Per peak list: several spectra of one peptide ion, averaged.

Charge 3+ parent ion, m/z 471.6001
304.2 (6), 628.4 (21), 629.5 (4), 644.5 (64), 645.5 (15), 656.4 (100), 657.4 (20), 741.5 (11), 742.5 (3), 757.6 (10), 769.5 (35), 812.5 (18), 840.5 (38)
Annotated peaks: {"y2 +ER": 304.2, "y6": 644.5, "y7 +I": 757.6, "b5": 656.4, "b6 +I": 769.5, "b7 +A": 840.5, "a5": 628.4, "a6": 741.5, "a7": 812.5, "y6 isotope": 645.5, "b5 isotope": 657.4}
Assignment: RQLEEIAVGLER
P(correct): 90%
Calculated mass: 1411.7783 Da; Order not fixed by the main ion series: R1-E5, V8-L10, E11-R12

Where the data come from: Organism(s): Zea mays. The experiment used HCD for fragmentation. Fragments were measured at unit resolution, so match them within 0.5 m/z.